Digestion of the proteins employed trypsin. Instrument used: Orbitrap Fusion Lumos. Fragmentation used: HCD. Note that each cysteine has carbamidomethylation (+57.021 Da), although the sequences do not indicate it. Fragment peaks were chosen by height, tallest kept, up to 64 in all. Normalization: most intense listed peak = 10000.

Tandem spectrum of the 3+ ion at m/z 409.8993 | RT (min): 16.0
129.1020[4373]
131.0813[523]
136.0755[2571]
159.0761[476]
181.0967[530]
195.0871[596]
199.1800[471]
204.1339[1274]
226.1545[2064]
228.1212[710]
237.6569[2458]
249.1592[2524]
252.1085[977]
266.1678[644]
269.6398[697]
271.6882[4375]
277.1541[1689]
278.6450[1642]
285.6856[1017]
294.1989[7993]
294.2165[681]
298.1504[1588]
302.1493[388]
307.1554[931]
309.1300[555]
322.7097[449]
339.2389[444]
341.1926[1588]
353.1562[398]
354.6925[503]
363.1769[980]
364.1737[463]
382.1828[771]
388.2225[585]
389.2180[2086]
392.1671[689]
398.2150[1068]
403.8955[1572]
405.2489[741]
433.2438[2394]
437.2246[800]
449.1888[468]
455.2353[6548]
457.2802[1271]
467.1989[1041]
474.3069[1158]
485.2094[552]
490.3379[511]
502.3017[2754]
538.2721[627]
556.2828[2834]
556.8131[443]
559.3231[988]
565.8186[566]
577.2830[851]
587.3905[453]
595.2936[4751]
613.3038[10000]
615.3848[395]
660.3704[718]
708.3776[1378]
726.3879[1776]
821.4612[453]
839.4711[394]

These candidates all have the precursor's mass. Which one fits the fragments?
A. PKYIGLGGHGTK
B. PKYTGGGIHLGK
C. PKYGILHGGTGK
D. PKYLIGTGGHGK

The answer is D, PKYLIGTGGHGK. b and y ions matched to peaks: 9 for A, 5 for B, 8 for C and 16 for D.

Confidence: near certain
Fragment assignments:
mz,ion
204.13,y2+
341.19,y3+
398.22,y4+
455.24,y5+
228.12,y5++
556.28,y6+
278.65,y6++
613.30,y7+
307.16,y7++
726.39,y8+
839.47,y9+
565.82,y11++
226.15,b2+
389.22,b3+
502.30,b4+
615.38,b5+
129.10,y1-H2O+
538.27,y6-H2O+
269.64,y6-H2O++
595.29,y7-H2O+
298.15,y7-H2O++
708.38,y8-H2O+
354.69,y8-H2O++
821.46,y9-H2O+
556.81,y11-H2O++
474.31,a4+
587.39,a5+
403.90,precursor-H2O+++
131.08,internal GT-CO
159.08,internal GT
195.09,internal GH
249.16,internal YL-CO
252.11,internal GGH
277.15,internal YL
309.13,internal GGHG
353.16,internal TGGH
405.25,internal KYL
136.08,Y immonium